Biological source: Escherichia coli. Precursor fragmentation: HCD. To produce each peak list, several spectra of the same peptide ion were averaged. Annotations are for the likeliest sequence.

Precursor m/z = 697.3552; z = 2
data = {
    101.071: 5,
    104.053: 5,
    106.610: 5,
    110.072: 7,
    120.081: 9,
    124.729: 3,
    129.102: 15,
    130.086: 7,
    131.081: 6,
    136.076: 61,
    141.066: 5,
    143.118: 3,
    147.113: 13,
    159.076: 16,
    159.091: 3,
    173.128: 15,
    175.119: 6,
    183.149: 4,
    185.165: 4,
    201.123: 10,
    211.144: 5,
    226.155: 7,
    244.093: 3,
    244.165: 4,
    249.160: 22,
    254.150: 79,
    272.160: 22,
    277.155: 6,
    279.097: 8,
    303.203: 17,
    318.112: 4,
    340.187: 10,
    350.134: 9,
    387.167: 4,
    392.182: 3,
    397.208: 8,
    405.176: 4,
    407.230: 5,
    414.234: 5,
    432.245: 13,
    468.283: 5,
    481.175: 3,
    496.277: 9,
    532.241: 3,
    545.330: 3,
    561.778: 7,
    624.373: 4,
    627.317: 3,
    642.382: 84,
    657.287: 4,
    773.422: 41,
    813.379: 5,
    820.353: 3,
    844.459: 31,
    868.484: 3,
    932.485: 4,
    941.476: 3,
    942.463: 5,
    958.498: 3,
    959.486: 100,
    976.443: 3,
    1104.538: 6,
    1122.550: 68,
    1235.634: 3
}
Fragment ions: 147.11 is y1+, 303.20 is y3+, 432.25 is y4+, 545.33 is y5+, 642.38 is y6+, 773.42 is y7+, 844.46 is y8+, 959.49 is y9+, 1122.55 is y10+, 561.78 is y10++, 1235.63 is y11+, 159.08 is b2+, 272.16 is b3+, 129.10 is y1-H2O+, 130.09 is y1-NH3+, 414.23 is y4-H2O+, 624.37 is y6-H2O+, 941.48 is y9-H2O+, 942.46 is y9-NH3+, 1104.54 is y10-H2O+, 141.07 is b2-H2O+, 254.15 is b3-H2O+, 532.24 is b5-H2O+, 131.08 is a2+, 244.17 is a3+, 173.13 is int(SI-CO), 183.15 is int(PL-CO), 201.12 is int(SI), 211.14 is int(PL), 249.16 is int(IY-CO), 277.16 is int(IY), 279.10 is int(YN(deam)), 318.11 is int(N(deam)AM), 340.19 is int(PLE), 350.13 is int(YN(deam)A), 392.18 is int(IYN(deam)), 397.21 is int(PLEG), 481.18 is int(YN(deam)AM), 496.28 is int(PLEGV), 104.05 is Imm-M, 136.08 is Imm-Y
Potential peptides:
- ASIYN(deam)AMPLEGVK, 0.99
PTMs: deamidation on N5; Molecular formula: C62H100N14O20S; Matched intensity: 88%; Cleavages seen: 10 of 12; Protein: Phosphoserine aminotransferase (serC, P23721); Residues: 336-348; Organism: Escherichia coli; Order not shown by the fragments: A1-S2, G11-V12